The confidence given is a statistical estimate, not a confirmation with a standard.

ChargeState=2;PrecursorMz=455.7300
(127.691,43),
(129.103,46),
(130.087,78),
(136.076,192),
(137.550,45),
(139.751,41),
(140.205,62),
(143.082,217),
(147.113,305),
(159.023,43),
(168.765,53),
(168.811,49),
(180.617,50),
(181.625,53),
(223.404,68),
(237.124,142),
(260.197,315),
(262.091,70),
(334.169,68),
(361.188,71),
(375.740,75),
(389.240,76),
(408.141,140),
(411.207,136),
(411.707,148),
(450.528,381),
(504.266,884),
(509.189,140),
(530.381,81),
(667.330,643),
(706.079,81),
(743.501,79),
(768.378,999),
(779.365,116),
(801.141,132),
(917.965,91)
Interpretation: AATYDEIK
Certainty: 0.99
Other candidates: none close
Precursor mass error: +1.2 ppm
Annotation:
129.103 → y1-H2O
130.087 → y1-NH3
136.076 → imm(Y)
143.082 → b2
147.113 → y1
260.197 → y2
334.169 → y5 2+
389.240 → y3
408.141 → internal-YDE
411.207 → y7-H2O 2+
504.266 → y4
509.189 → internal-TYDE
667.330 → y5
768.378 → y6

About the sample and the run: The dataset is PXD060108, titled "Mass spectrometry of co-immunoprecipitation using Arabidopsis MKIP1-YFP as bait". organism=Arabidopsis thaliana. Recorded for this sample: strain: Col-0; extract: anti-YFP co-immunoprecipitate. Digestion was done with trypsin. Spectra from Q Exactive. Note that fragments of known charge are reported as if singly charged.